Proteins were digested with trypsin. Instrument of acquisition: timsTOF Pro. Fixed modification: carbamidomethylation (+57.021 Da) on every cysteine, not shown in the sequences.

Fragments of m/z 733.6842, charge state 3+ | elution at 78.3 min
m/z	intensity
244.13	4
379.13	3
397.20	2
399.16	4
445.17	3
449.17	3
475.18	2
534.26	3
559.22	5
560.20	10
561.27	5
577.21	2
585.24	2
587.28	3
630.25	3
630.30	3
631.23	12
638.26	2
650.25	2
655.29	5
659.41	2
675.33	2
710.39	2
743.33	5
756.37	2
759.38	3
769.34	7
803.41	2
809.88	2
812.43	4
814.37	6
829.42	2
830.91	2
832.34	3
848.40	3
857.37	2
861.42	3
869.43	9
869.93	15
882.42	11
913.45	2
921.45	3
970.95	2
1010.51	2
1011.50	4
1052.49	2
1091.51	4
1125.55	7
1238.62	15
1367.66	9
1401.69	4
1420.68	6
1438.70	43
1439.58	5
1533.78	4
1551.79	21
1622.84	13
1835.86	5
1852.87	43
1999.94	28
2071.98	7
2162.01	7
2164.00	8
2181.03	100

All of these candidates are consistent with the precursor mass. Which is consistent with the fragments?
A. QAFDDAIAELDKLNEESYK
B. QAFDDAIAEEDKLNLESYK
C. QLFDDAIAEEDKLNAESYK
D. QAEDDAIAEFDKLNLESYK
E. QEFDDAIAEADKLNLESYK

Result: A, QAFDDAIAELDKLNEESYK. Count the b and y ions that match: 14 for A, 9 for B, 2 for C, 4 for D and 1 for E.

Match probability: 99%
Identified fragments:
* 397.20 = y3
* 655.29 = y5
* 769.34 = y6
* 882.42 = y7
* 1010.51 = y8
* 1125.55 = y9
* 1238.62 = y10
* 1367.66 = y11
* 1438.70 = y12
* 1551.79 = y13
* 1622.84 = y14
* 869.43 = y15++
* 1852.87 = y16
* 1999.94 = y17
* 638.26 = y5-NH3
* 675.33 = y11-H2O++
* 1420.68 = y12-H2O
* 1533.78 = y13-H2O
* 1835.86 = y16-NH3
* 445.17 = b4-NH3
* 559.22 = b5-H2O
* 560.20 = b5-NH3
* 630.25 = b6-H2O
* 631.23 = b6-NH3
* 743.33 = b7-H2O
* 814.37 = b8-H2O
* 449.17 = internal-AFDD
* 869.93 = y15++ iso1